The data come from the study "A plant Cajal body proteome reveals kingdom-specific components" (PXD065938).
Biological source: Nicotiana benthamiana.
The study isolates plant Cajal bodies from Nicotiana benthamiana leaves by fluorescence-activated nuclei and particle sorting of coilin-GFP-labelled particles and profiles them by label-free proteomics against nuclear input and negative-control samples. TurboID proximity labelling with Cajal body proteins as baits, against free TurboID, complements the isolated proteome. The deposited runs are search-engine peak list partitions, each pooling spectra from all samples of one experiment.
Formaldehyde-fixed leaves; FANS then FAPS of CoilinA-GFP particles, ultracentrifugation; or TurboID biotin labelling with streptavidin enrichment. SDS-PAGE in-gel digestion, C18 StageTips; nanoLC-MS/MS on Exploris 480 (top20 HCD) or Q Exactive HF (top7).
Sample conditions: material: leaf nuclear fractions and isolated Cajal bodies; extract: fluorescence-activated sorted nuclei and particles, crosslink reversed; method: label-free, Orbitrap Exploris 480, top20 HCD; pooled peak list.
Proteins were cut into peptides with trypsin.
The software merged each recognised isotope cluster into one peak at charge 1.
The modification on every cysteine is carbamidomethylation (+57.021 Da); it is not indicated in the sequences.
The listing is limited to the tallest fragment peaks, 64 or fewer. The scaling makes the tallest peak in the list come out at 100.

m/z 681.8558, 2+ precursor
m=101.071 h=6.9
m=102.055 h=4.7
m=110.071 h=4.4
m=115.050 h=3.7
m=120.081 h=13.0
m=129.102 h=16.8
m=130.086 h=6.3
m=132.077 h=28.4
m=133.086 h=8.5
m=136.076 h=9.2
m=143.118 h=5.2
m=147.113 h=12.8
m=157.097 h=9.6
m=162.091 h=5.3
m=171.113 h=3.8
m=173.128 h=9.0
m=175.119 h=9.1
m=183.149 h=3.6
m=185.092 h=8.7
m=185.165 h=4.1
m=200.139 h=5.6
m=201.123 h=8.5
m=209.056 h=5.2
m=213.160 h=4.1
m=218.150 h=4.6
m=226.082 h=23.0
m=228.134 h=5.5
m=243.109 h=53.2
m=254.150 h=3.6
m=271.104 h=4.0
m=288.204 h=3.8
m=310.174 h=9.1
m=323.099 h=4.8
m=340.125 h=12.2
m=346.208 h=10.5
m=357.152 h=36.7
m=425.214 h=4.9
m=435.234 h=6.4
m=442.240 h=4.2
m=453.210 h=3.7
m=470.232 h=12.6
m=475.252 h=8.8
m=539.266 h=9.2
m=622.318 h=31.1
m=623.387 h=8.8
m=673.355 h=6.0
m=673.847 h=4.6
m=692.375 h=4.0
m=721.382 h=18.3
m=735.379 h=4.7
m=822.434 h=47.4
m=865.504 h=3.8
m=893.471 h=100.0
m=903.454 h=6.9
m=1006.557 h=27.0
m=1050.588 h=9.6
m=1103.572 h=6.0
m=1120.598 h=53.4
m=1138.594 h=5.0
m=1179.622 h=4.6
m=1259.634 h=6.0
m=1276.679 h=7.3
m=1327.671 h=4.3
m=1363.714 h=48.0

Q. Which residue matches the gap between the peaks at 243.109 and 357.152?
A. The spacing comes out at 114.043. That corresponds to asparagine (N), residue mass 114.043.

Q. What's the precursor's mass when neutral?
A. 1361.697 Da [(m/z − 1.00728) × 2].

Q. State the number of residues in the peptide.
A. Residue count: 12.

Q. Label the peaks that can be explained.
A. y1 147.113; y2 218.150; y3 346.208; y4 475.252; y5 622.318; y6 721.382; y7 822.434; y8 893.471; y9 1006.557; y10 1120.598; b2 243.109; b3 357.152; b4 470.232; y1-H2O 129.102; y1-NH3 130.086; y2-H2O 200.139; y2-NH3 201.123; y10-NH3 1103.572; b2-NH3 226.082; b3-NH3 340.125; b4-NH3 453.210; a4 442.240; int(NI) 228.134; imm. Q 101.071; imm. E 102.055; imm. F 120.081

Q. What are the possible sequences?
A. NQNIATVFEQAK
Probability correct: 99%

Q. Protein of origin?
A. Uncharacterized protein LOC104238880 (LOC104238880, A0A1U7XPY4, Nicotiana sylvestris), residues 314 to 325; number of other genes with the same peptide: 1.

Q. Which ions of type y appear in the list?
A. y1, y2, y3, y4, y5, y6, y7, y8, y9 and y10.